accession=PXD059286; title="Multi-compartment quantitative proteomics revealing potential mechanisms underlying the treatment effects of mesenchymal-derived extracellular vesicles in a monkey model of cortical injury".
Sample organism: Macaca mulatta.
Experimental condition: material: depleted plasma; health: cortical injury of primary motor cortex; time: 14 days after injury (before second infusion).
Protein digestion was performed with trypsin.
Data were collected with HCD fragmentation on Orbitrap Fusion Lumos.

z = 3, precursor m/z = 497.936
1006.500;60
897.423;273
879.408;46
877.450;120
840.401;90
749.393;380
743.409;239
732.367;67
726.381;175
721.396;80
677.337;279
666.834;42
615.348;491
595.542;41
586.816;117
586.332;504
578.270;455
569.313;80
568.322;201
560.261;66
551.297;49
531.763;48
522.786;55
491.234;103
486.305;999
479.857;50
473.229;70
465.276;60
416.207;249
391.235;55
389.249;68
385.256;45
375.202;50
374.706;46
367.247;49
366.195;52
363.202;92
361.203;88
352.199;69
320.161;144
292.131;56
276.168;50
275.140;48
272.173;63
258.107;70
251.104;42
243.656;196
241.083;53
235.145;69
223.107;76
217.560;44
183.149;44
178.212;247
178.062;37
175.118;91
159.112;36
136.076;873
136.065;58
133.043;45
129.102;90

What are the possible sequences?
{"QRTLSYQEPLRT": 0.99}

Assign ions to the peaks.
486.31 → y4
136.08 → imm. Y
586.33 → b5
615.35 → y5
749.39 → b6
743.41 → y6
568.32 → b5-H2O
243.66 → y4 2+
726.38 → y6-NH3
877.45 → b7
363.20 → y6-H2O 2+
223.11 → int(SY-CO)
258.11 → int(QE)
235.15 → y4-NH3 2+
389.25 → y3
732.37 → b6-NH3
1006.50 → b8
292.13 → int(YQ)
366.20 → b6-H2O 2+
375.20 → b6 2+
276.17 → y2
367.25 → int(PLR)
251.10 → int(SY)

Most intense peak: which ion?
The ion y4 accounts for m/z 486.305: the last 4 residues (PLRT), charge 1+.

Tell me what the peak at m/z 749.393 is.
What appears at m/z 749.393 is b6, namely the first 6 residues (QRTLSY), charge 1+.